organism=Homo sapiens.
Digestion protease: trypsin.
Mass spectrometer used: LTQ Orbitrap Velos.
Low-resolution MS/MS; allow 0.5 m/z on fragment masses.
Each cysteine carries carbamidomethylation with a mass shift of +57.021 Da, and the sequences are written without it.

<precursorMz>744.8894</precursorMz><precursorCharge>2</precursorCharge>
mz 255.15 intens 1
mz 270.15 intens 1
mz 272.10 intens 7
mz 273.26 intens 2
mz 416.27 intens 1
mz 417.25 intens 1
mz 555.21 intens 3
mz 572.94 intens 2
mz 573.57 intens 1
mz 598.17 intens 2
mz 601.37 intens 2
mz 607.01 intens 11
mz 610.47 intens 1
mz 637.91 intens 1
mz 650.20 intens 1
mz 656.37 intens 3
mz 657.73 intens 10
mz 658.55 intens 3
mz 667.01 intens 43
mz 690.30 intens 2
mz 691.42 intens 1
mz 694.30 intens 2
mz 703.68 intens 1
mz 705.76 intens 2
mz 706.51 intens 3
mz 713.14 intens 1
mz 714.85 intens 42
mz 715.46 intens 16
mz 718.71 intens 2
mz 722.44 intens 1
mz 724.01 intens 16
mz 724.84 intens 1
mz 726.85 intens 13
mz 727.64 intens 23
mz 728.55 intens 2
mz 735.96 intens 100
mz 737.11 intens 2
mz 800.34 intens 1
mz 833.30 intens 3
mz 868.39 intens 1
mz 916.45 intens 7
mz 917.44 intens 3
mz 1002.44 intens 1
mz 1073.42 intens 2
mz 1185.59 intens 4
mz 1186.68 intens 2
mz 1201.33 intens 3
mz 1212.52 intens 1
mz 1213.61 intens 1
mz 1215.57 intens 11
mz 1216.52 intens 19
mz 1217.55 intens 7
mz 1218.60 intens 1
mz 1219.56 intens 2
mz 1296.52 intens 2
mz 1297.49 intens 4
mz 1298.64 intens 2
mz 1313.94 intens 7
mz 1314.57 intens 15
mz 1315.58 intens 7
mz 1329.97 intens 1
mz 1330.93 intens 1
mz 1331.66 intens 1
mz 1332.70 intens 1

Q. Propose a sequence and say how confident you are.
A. LREQEMERLER
Confidence in the match: 95%

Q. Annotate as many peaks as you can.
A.
y9-H2O^2	601.37
b5	656.37
b10^2	657.73
p-H2O^2	735.96
y6	833.30
b7	916.45
b7+i	917.44
b9	1185.59
b9+i	1186.68
y9	1219.56
b10-H2O	1296.52
b10-NH3	1297.49
b10-NH3+i	1298.64
b10	1314.57
b10+i	1315.58

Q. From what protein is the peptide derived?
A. Pleckstrin homology-like domain family B member 1 (PHLDB1, Q86UU1), residues 601 to 611 (not unique: other genes encoding it, 1).